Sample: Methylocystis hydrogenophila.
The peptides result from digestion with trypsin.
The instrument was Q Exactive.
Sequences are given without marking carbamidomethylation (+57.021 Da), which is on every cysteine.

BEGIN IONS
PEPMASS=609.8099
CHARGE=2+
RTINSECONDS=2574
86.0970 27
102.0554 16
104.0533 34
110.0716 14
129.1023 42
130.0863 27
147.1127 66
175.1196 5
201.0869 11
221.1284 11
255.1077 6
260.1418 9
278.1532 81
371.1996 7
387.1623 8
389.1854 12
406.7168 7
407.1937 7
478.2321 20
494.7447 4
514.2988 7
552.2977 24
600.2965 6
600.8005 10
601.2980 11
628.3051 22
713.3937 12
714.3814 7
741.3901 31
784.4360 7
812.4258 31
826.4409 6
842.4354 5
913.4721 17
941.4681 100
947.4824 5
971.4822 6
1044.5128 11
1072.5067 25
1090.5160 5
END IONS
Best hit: DRDQLIAEMK
Reliability: 99%
Formula: C50H87N15O18S
Calculated monoisotopic mass: 1217.6074 Da
Mass error: -1.8 ppm
Share of listed intensity explained: 90%
Cleavages seen: 8 of 9
Source protein: DUF4175 domain-containing protein (F7D13_17235, A0ABX6ERY9)
Protein positions: 63-72
Neutral mass: 1217.605 Da
Order not shown by the fragments: Q4-L5
Annotation: 86.0970 imm(L/I); 102.0554 imm(E); 104.0533 imm(M); 129.1023 y1-H2O; 130.0863 y1-NH3; 147.1127 y1; 201.0869 int AE; 255.1077 b2-NH3; 260.1418 y2-H2O; 278.1532 y2; 371.1996 b6++; 387.1623 b3; 389.1854 y3-H2O; 406.7168 b7++; 407.1937 y3; 478.2321 y4; 552.2977 y9++; 600.8005 parent-H2O++; 601.2980 parent-NH3++; 628.3051 b5; 713.3937 a6; 741.3901 b6; 784.4360 a7; 812.4258 b7; 913.4721 a8; 941.4681 b8; 947.4824 y8; 1044.5128 a9; 1072.5067 b9
Looks chimeric with: TFEQAEPELR, 2+, precursor 610.30. Ions: 175.1196 y1; 514.2988 y4; 714.3814 y6; 842.4354 y7; 971.4822 y8